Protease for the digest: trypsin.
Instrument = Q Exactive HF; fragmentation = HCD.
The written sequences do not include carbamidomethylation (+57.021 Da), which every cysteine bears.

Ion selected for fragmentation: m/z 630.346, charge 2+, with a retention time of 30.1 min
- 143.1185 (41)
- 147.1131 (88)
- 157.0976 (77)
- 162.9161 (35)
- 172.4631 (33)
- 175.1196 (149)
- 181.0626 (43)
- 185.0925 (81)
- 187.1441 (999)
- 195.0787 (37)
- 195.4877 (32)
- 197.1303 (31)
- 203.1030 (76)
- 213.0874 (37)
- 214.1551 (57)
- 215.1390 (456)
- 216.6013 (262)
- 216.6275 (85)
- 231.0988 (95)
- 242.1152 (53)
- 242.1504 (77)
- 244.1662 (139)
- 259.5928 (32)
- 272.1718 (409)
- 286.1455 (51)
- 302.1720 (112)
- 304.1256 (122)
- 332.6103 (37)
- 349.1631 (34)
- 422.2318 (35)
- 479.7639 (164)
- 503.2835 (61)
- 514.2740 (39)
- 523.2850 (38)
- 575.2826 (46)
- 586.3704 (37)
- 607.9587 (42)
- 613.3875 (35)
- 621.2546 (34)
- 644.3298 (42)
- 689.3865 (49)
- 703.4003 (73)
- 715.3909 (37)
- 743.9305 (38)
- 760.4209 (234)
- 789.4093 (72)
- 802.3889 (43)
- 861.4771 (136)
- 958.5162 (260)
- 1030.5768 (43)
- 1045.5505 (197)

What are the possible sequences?
  TLSPTGSITSAPK: firm, 99%

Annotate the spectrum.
{"y1+": 147.11, "y2+": 244.17, "y5+": 503.28, "y7+": 703.40, "y8+": 760.42, "y9+": 861.48, "y10+": 958.52, "y10++": 479.76, "y11+": 1045.55, "y11++": 523.29, "b2+": 215.14, "b3+": 302.17, "b7+": 644.33, "y9-H2O++": 422.23, "y11-H2O++": 514.27, "b2-H2O+": 197.13, "a2+": 187.14, "int SP-CO": 157.10, "int SP": 185.09}

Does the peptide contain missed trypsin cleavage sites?
None.